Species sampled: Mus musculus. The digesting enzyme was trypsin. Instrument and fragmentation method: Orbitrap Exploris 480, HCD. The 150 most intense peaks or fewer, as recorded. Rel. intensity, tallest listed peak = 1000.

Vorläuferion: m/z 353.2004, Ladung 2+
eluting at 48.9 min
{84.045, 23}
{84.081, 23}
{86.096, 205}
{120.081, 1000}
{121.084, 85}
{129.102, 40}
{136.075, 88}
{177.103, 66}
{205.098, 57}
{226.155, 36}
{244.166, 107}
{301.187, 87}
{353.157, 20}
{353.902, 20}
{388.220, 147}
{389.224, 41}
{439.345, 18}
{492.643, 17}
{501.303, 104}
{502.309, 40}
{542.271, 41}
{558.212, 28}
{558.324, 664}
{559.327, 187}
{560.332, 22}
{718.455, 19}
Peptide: FGLSGPK (99%)
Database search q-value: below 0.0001 | Source protein: Periaxin (Prx, O55103) | Residues: 884-890 | Order not shown by the fragments: P6-K7
What each peak is: 84.081 (imm K-17) | 86.096 (imm L/I) | 120.081 (imm F) | 121.084 (imm F+i) | 129.102 (y1-18) | 177.103 (a2) | 205.098 (b2) | 226.155 (y2-18) | 244.166 (y2) | 301.187 (y3) | 388.220 (y4) | 389.224 (y4+i) | 501.303 (y5) | 502.309 (y5+i) | 558.324 (y6) | 559.327 (y6+i) | 560.332 (y6+2i)